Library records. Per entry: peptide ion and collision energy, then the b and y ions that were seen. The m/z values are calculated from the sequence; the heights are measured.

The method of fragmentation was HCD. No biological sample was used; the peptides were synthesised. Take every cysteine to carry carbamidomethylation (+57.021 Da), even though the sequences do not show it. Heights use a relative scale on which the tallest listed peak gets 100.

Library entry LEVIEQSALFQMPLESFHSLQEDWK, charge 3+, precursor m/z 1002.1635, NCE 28
147.113 5 y1
243.134 100 b2
333.192 33 y2
342.202 67 b3
448.219 4 y3
455.286 10 b4
521.751 2 y8 2+
577.262 8 y4
584.329 7 b5
638.801 2 y10 2+
703.323 2 y11 2+
705.320 8 y5
712.388 4 b6
759.865 2 y12 2+
799.420 4 b7
808.391 28 y13 2+
818.404 4 y6
870.457 5 b8
873.911 17 y14 2+
905.436 15 y7
937.941 6 y15 2+
983.541 4 b9
1011.475 19 y16 2+
1042.495 11 y8
1068.017 13 y17 2+
1103.536 8 y18 2+
1147.052 12 y19 2+
1189.564 7 y9
1211.081 4 y20 2+
1275.602 12 y21 2+
1276.596 20 y10
1332.144 3 y22 2+
1381.678 2 y23 2+
1405.638 5 y11
1518.722 3 y12
1615.775 40 y13
1746.816 8 y14
1874.874 3 y15

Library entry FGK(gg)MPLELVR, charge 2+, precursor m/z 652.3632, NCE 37
175.119 12 y1
205.097 1 b2
274.187 3 y2
363.729 1 y6 2+
387.271 6 y3
447.235 24 b3
516.314 5 y4
578.276 6 b4
629.398 5 y5
726.451 100 y6
857.491 46 y7
1099.629 4 y8
1156.651 5 y9

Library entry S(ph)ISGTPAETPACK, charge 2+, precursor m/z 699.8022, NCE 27
147.113 3 y1
281.090 6 b2
307.143 3 y2
368.122 5 b3
425.143 2 b4
437.210 11 y8 2+
475.233 24 y4
526.191 7 b5
559.761 2 y11 2+
576.281 10 y5
705.324 7 y6
776.361 3 y7
873.413 100 y8
974.461 6 y9
1031.483 11 y10
1118.515 15 y11

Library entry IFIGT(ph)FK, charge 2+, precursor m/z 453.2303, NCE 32
147.113 34 y1
261.160 99 b2
294.181 74 y2
532.217 22 y4
645.301 100 y5
792.369 63 y6

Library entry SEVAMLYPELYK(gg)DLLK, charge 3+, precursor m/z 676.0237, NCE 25
147.113 8 y1
217.082 100 b2
260.197 3 y2
316.150 27 b3
387.187 17 b4
447.258 5 y6 2+
488.308 5 y4
503.800 3 y7 2+
518.228 8 b5
616.848 91 y9 2+
631.312 11 b6
698.380 59 y10 2+
730.446 9 y5
754.922 16 y11 2+
794.375 4 b7
820.442 35 y12 2+
855.960 48 y13 2+
893.509 19 y6
905.495 39 y14 2+
1006.593 7 y7
1020.471 3 b9
1135.636 5 y8
1232.688 84 y9
1395.752 16 y10

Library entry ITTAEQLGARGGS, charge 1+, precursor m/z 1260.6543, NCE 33
376.194 15 y4
387.224 10 b4
504.252 23 y6
516.266 22 b5
617.337 18 y7
644.325 40 b6
745.395 100 y8
757.409 22 b7
885.468 8 b9
945.475 10 y10
1041.569 56 b10
1046.522 12 y11
1155.612 20 b12

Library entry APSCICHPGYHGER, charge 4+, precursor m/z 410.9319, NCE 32
169.097 10 b2
175.119 34 y1
249.625 18 y4 2+
272.465 5 y7 3+
304.162 3 y2
318.151 6 y8 3+
331.156 6 y5 2+
359.667 13 y6 2+
361.183 40 y3
371.495 5 y9 3+
408.193 83 y7 2+
409.189 10 y10 3+
462.533 12 y11 3+
476.723 22 y8 2+
491.543 8 y12 3+
498.242 23 y4
523.894 4 y13 3+
556.738 28 y9 2+
613.280 29 y10 2+
661.305 11 y5
693.296 10 y11 2+
718.327 33 y6
736.812 12 y12 2+
815.379 100 y7
952.438 8 y8
1112.469 5 y9

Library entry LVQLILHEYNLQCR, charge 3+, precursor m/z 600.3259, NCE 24
213.160 26 b2
335.150 2 y2
341.218 11 b3
454.302 3 b4
463.208 7 y3
560.254 8 y8 2+
567.386 2 b5
576.292 4 y4
616.796 11 y9 2+
673.338 16 y10 2+
690.335 5 y5
729.880 38 y11 2+
793.909 100 y12 2+
843.443 16 y13 2+
853.398 4 y6
982.441 5 y7
1119.500 4 y8
1232.584 2 y9

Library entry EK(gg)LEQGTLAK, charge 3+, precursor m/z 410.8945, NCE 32
147.113 78 y1
216.644 12 y4 2+
218.150 95 y2
331.234 54 y3
372.188 34 b2
430.248 16 y8 2+
432.282 26 y4
485.272 42 b3
489.303 100 y5
617.362 32 y6

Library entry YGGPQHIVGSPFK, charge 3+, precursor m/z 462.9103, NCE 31
147.113 19 y1
221.092 19 b2
278.114 4 b3
294.181 8 y2
320.646 4 b6 2+
377.188 1 b7 2+
391.234 33 y3
442.753 10 y8 2+
503.225 2 b5
506.782 2 y9 2+
535.287 31 y5
555.309 21 y10 2+
583.819 28 y11 2+
612.330 100 y12 2+
634.356 44 y6
640.284 9 b6
747.440 27 y7
753.368 2 b7
884.499 27 y8
996.490 2 b10
1012.557 4 y9

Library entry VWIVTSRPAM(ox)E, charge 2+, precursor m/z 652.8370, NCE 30
148.060 5 y1
286.155 100 b2
295.096 3 y2
399.239 26 b3
463.186 9 y4
498.307 2 b4
619.287 4 y5
706.319 13 y6
807.367 43 y7
906.435 54 y8
1010.578 1 b9
1019.519 51 y9
1205.598 2 y10

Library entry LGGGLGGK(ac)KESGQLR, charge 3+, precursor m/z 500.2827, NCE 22
171.113 11 b2
228.134 2 b3
285.156 4 b4
398.240 4 b5
409.230 1 y7 2+
470.267 2 b10 2+
473.283 1 y4
494.283 8 y8 2+
513.783 2 b11 2+
522.793 3 y9 2+
551.304 29 y10 2+
560.315 2 y5
607.846 5 y11 2+
636.357 6 y12 2+
664.868 57 y13 2+
689.358 2 y6
693.378 100 y14 2+

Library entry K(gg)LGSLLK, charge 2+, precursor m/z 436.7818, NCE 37
147.113 74 y1
260.197 46 y2
356.229 9 b2
373.281 9 y3
413.251 4 b3
460.313 8 y4
500.283 6 b4
517.334 100 y5
613.367 8 b5
630.419 51 y6